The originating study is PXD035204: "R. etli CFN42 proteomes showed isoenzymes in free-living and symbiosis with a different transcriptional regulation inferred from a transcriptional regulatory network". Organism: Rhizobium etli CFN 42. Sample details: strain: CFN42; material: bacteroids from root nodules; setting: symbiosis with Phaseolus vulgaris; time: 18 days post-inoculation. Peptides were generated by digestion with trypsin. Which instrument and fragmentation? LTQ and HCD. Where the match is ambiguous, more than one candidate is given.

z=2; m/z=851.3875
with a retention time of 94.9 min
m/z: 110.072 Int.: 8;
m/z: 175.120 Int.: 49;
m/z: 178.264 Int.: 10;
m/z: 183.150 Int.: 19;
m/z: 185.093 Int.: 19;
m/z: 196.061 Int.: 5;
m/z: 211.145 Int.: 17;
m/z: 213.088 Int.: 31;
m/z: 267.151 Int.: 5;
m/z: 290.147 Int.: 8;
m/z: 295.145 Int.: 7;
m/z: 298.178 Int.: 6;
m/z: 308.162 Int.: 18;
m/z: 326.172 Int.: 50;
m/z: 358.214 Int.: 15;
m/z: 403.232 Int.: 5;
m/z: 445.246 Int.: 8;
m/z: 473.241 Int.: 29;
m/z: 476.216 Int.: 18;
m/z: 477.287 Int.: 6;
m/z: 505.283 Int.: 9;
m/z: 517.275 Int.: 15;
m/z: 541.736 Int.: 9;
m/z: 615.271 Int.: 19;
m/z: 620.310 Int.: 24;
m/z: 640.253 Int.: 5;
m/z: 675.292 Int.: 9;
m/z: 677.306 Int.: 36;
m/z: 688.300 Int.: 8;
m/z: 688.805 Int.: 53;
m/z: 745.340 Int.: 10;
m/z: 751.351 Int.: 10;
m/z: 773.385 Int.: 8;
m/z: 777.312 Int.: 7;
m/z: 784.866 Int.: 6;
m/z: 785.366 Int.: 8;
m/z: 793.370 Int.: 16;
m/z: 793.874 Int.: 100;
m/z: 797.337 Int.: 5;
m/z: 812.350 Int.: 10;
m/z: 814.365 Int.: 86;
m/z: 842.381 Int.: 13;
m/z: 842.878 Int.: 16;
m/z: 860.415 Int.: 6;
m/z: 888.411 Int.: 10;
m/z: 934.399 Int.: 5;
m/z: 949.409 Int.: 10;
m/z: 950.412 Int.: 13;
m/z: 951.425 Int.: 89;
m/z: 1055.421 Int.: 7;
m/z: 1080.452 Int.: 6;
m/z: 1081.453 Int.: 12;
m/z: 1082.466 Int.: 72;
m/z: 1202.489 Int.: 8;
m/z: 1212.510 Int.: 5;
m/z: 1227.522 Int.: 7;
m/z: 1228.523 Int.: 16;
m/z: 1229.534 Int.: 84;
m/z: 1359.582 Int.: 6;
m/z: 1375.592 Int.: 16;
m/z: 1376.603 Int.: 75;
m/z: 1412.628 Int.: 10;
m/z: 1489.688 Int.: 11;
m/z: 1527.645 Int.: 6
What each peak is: y12^2 at 793.874; y7 at 951.425; y6 at 814.365; y9 at 1229.534; y10 at 1376.603; y8 at 1082.466; y10^2 at 688.805; b3 at 326.172; y1 at 175.120; y5 at 677.306; b2 at 213.088; b4 at 473.241; b5 at 620.310; y9^2 at 615.271; internal-PI-CO at 183.150; a2 at 185.093; y7^2 at 476.216; b3-H2O at 308.162; internal-PI at 211.145; p-NH3^2 at 842.878; internal-PIF at 358.214; y4 at 517.275; p-H2O^2 at 842.381; y11 at 1489.688; b6 at 751.351; b7 at 888.411; b11 at 1412.628; internal-PIFF at 505.283; y8^2 at 541.736; y12-NH3^2 at 785.366; a4 at 445.246; y2 at 290.147; internal-PIFFMH at 773.385; immonium H at 110.072; internal-FF at 295.145; a7 at 860.415; a3 at 298.178; y12-H2O^2 at 784.866; b12 at 1527.645; y10-NH3 at 1359.582; y3 at 403.232; internal-FF-CO at 267.151; y7-NH3 at 934.399; y6-NH3 at 797.337; y9-NH3 at 1212.510
Putative peptide: DPIFFMHHC(+57.02)NIDR, high
Modifications: carbamidomethylation on C9 | Formula: C75H108N22O20S2 | Error: +3.1 ppm | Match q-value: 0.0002 | From protein: Monophenol monooxygenase protein (RHE_PD00076, Q8KIL0) | Location: 341-353 | Observed mass: 1700.760 Da | Order not shown by the fragments: none